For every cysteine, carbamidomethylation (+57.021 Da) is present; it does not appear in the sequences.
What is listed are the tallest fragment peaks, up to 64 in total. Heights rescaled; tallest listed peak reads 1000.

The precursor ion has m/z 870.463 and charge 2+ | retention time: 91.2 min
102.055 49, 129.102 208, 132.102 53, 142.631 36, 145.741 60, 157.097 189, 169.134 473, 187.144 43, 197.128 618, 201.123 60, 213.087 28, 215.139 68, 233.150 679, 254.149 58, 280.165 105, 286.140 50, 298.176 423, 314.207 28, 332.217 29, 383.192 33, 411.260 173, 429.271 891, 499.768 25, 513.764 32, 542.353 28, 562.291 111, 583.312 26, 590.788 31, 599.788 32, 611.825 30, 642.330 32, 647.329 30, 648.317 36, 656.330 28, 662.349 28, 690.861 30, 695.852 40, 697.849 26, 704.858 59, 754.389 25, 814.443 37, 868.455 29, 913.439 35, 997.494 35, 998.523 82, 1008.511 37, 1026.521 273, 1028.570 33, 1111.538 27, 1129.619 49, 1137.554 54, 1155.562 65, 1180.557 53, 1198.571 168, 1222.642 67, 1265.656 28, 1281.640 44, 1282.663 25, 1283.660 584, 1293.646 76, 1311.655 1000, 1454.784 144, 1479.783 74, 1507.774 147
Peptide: GVEPDLTREGGSIPVTL - 99%
Modifications: none | Matched intensity: 84% | Cleavages seen: 13 of 16 | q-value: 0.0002 | From protein: Cytosolic non-specific dipeptidase (CNDP2, Q96KP4) | Stretches of unproven order: G1-V2, D5-L6
Assignments: 132.102 [y1]; 233.150 [y2]; 332.217 [y3]; 429.271 [y4]; 542.353 [y5]; 1028.570 [y10]; 1129.619 [y11]; 1454.784 [y14]; 157.097 [b2]; 286.140 [b3]; 383.192 [b4]; 868.455 [b8]; 997.494 [b9]; 1111.538 [b11]; 1198.571 [b12]; 599.788 [b12(2+)]; 1311.655 [b13]; 656.330 [b13(2+)]; 704.858 [b14(2+)]; 1507.774 [b15]; 754.389 [b15(2+)]; 215.139 [y2-H2O]; 314.207 [y3-H2O]; 411.260 [y4-H2O]; 1180.557 [b12-H2O]; 590.788 [b12-H2O(2+)]; 1293.646 [b13-H2O]; 647.329 [b13-H2O(2+)]; 695.852 [b14-H2O(2+)]; 129.102 [a2]; 1283.660 [a13]; 1479.783 [a15]; 169.134 [internal-PV-CO]; 197.128 [internal-PV]; 201.123 [internal-SI]; 213.087 [internal-PD]; 280.165 [internal-SIP-H2O]; 298.176 [internal-SIP]; 102.055 [Imm-E]

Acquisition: Origin (species): Homo sapiens. The peptides come from proteins digested with chymotrypsin. Instrument: Q Exactive Plus, HCD.